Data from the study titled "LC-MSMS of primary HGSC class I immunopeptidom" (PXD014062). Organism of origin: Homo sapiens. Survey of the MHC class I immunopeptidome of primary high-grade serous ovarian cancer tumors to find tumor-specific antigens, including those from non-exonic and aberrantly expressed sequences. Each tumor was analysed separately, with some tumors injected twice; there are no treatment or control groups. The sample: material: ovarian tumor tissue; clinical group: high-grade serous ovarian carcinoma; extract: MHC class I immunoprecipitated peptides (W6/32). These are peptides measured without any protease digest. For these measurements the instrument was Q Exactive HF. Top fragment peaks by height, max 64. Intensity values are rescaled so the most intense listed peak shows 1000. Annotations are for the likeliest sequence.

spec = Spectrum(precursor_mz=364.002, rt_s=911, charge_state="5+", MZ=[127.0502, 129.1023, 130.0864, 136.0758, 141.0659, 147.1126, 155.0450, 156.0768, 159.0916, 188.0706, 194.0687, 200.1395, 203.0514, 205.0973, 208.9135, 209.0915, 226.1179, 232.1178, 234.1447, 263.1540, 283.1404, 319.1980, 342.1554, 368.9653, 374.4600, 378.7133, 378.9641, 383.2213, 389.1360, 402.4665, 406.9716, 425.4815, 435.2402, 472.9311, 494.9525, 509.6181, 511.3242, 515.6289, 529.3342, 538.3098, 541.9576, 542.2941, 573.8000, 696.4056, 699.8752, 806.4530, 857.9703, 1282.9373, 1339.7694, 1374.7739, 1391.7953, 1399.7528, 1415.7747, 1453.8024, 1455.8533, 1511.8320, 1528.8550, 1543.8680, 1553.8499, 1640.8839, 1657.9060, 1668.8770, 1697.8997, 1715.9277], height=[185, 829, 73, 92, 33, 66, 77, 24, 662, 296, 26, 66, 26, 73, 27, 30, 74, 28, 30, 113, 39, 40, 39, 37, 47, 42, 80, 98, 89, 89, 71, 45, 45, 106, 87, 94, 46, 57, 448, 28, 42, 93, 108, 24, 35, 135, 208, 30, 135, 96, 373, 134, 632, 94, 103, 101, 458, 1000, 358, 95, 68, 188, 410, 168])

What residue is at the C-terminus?
W = tryptophan.

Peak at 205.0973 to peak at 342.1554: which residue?
The observed gap, 137.0581, agrees with the residue mass of histidine (H), 137.0589.

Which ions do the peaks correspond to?
ion	m/z
immonium Y	136.0758
b2-H2O	141.0659
immonium W	159.0916
y1	205.0973
y2	342.1554
y5-NH3(2+)	383.2213
y6(2+)	435.2402
y8(2+)	573.8000
y10-NH3(2+)	699.8752
b13(2+)	806.4530
y13(2+)	857.9703
y10	1415.7747
y11	1543.8680
y12-NH3	1640.8839
y12	1657.9060
y13-NH3	1697.8997

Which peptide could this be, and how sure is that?
TGNKIRYNSKRRHW 0.99